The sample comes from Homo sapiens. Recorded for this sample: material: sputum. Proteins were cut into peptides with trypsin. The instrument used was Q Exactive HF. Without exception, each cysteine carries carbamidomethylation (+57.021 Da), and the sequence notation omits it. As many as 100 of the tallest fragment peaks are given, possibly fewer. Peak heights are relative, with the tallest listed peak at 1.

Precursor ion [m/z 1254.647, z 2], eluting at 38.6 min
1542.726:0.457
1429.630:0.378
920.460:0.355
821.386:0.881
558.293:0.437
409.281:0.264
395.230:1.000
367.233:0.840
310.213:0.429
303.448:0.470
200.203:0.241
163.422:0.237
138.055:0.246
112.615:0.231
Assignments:
- 821.386: y7
- 920.460: y8
- 1429.630: y13
- 1542.726: y14
- 395.230: b4
- 558.293: b5
- 367.233: a4
- 310.213: int. PVL
- 409.281: int. PVLV
Possible identities:
- [-17.0265]-QIGLYPVLVIDSSGYVNPNYTGR: 90%
Mods: cyclisation to pyroglutamate on the N-terminus; Share of listed intensity explained: 78%; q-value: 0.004; Source protein: Polymeric immunoglobulin receptor (PIGR, P01833); Protein positions: 168-190; Organism: Homo sapiens